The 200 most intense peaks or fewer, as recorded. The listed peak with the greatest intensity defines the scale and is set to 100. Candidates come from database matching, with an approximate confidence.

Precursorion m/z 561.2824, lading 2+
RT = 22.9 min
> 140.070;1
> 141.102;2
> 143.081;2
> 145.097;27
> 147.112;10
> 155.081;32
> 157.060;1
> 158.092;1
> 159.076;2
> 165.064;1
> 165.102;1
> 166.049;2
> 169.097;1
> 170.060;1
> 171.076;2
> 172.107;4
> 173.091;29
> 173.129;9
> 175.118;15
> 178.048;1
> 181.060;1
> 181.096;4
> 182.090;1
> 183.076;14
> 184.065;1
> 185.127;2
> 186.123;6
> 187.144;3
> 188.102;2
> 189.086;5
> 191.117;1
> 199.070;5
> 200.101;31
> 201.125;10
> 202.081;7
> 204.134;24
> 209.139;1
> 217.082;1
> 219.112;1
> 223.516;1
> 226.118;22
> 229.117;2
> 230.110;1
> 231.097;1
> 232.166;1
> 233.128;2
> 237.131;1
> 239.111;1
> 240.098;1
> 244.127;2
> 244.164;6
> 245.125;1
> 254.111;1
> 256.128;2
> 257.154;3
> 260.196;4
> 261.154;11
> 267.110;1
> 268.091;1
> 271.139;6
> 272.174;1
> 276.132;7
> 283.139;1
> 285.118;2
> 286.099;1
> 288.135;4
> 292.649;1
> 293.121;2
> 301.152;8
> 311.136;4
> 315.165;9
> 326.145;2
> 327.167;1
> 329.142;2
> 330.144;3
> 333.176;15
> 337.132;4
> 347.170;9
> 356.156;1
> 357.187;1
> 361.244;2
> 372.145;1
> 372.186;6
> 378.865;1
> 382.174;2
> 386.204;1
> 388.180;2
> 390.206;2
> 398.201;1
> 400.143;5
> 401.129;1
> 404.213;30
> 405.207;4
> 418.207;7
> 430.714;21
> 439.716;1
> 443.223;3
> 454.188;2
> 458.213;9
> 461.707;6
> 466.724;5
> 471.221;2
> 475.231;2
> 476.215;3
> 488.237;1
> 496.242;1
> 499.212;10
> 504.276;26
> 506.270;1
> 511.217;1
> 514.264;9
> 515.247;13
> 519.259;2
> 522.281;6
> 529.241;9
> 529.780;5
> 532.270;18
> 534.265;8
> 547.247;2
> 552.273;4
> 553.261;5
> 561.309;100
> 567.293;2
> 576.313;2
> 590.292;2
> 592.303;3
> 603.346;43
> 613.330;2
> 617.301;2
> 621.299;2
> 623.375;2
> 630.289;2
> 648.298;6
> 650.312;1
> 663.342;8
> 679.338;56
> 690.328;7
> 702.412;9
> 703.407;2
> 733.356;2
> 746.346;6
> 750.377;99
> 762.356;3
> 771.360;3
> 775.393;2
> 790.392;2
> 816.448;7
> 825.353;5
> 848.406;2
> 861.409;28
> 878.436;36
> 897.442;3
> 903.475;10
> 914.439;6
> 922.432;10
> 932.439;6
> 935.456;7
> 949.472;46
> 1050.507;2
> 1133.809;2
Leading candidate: ATAQAFQAEGK (confident)
PTMs: none
Elemental formula: C48H76N14O17
Theoretical neutral mass: 1120.5513 Da
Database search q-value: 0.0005
Fragment annotation:
m/z 147.112: y1
m/z 204.134: y2
m/z 333.176: y3
m/z 404.213: y4
m/z 532.270: y5
m/z 679.338: y6
m/z 750.377: y7
m/z 878.436: y8
m/z 439.716: y8^2
m/z 949.472: y9
m/z 173.091: b2
m/z 244.127: b3
m/z 372.186: b4
m/z 443.223: b5
m/z 590.292: b6
m/z 186.123: y2-H2O
m/z 315.165: y3-H2O
m/z 386.204: y4-H2O
m/z 514.264: y5-H2O
m/z 515.247: y5-NH3
m/z 733.356: y7-NH3
m/z 861.409: y8-NH3
m/z 430.714: y8-H2O^2
m/z 932.439: y9-NH3
m/z 466.724: y9-NH3^2
m/z 155.081: b2-H2O
m/z 226.118: b3-H2O
m/z 145.097: a2
m/z 552.273: prec-H2O^2
m/z 172.107: int AQ-CO
m/z 191.117: int AF-CO
m/z 200.101: int AQ
m/z 219.112: int AF
m/z 271.139: int AQA
m/z 276.132: int FQ
m/z 283.139: int TAQ-H2O
m/z 301.152: int TAQ
m/z 311.136: int QAE-H2O
m/z 329.142: int QAE
m/z 347.170: int QAF
m/z 418.207: int AQAF
m/z 475.231: int QAFQ
m/z 476.215: int FQAE

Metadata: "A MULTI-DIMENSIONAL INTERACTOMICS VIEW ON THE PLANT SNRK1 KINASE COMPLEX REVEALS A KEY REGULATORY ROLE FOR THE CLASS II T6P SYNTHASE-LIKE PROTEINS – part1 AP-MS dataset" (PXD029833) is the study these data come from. The sample was obtained from Arabidopsis thaliana. The digesting enzyme was trypsin.